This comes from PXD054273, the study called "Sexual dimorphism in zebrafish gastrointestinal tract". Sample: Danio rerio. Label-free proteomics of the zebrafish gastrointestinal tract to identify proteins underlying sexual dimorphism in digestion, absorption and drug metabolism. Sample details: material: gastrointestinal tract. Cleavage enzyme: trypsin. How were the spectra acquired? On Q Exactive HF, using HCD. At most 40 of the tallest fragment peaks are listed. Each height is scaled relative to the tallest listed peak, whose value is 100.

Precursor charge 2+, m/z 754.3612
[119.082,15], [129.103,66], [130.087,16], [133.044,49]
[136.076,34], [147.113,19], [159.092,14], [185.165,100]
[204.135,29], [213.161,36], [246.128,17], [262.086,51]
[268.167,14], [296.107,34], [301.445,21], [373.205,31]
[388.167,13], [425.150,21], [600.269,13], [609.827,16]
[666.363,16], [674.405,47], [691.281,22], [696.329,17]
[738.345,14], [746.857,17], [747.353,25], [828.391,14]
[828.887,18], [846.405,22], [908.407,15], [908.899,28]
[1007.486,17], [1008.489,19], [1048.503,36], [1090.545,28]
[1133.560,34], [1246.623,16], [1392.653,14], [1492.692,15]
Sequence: TC[Carbamidomethyl]ISTVVC[Carbamidomethyl]DVPEK
ID confidence: 90%
Alternatives: n/a
Molecular formula: C62H106N16O23S2; Error: +1.3 ppm; Bonds covered: 5 of 12; Protein: Long-chain-fatty-acid--CoA ligase 1b isoform X1 (acsl1b, A0AC58H651); Species: Danio rerio; Observed mass: 1506.708 Da; Order taken from the database: T1-C2, S4-V6, V7-V10, P11-E12
Peaks accounted for: y1 (147.113); y3 (373.205); y7 (846.405); y10 (1133.560); y11 (1246.623); b2 (262.086); y1-H2O (129.103); y1-NH3 (130.087); y7-H2O (828.391); imm. C(cam) (133.044)